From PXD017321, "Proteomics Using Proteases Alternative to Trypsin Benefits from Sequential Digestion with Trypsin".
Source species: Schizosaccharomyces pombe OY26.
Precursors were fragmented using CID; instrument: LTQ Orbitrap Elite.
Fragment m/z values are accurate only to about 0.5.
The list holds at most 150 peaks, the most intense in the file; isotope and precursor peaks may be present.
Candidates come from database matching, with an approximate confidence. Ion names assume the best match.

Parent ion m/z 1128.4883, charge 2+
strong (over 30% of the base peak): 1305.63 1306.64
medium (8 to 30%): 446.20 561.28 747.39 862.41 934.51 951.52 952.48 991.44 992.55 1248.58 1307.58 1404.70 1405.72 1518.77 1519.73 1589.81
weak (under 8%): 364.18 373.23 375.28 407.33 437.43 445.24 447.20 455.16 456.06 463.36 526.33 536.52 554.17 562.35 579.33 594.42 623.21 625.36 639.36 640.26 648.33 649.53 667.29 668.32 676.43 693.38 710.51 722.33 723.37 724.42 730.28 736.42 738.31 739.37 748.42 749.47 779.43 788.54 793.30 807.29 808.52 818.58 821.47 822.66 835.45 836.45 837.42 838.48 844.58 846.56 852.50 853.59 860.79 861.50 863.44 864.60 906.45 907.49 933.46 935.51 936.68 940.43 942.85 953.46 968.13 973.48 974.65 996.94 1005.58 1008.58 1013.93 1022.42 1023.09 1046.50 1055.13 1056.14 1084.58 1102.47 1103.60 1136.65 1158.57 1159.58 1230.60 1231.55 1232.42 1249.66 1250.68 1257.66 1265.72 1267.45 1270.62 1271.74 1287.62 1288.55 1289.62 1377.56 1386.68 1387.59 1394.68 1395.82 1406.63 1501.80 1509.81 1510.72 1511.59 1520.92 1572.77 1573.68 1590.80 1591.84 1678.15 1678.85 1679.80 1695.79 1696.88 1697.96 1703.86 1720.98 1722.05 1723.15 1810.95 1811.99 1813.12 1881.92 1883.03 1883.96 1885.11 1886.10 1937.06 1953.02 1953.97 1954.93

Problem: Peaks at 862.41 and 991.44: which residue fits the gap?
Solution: A gap of 129.03 fits glutamate (E), residue mass 129.04.

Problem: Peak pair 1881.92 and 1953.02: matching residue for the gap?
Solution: A difference of 71.10 is observed; it matches alanine (A), residue mass 71.04.

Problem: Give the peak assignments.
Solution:
y4	446.20
y5 +D	561.28
y6 +W	747.39
y7 +D	862.41
y8 +E	991.44
y10 +QE	1248.58
y11 +G	1305.63
y12 +V	1404.70
y13 +N	1518.77
y14 +A	1589.81
y16 +YM	1883.96
b5	667.29
b6 +A	738.31
b7 +N	852.50
b8 +V	951.52
b12	1394.68
b13 +D	1509.81
b14 +W	1695.79
b16 +DA	1881.92
b17 +A	1953.02
y8-H2O	973.48
y9-H2O	1102.47
y10-H2O	1230.60
y10-NH3	1231.55
y11-H2O	1287.62
y11-NH3	1288.55
y14-NH3	1572.77
b7-NH3	835.45
b8-NH3	934.51
y4 13C	447.20
y5 13C	562.35
b5 13C	668.32
y6 13C	748.42
b7-NH3 13C	836.45
y7 13C	863.44
b8-NH3 13C	935.51
b8 13C	952.48
y8-H2O 13C	974.65
y8 13C	992.55
y9-H2O 13C	1103.60
y10-NH3 13C	1232.42
y10 13C	1249.66
y11-NH3 13C	1289.62
y11 13C	1306.64
b12 13C	1395.82
y12 13C	1405.72
b13 13C	1510.72
y13 13C	1519.73
y14-NH3 13C	1573.68
y14 13C	1590.80
b14 13C	1696.88
b16 13C	1883.03
y16 13C	1885.11
b17 13C	1953.97

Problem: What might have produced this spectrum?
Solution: VIC[Carbamidomethyl]YMANVGQEEDWDAARE, high

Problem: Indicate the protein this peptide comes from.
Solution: Argininosuccinate synthase (arg12, O94354), residues 32 to 50.

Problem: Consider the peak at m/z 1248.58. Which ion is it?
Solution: Assignment for m/z 1248.58: y10, i.e. the last 10 residues (QEEDWDAARE), charge 1+.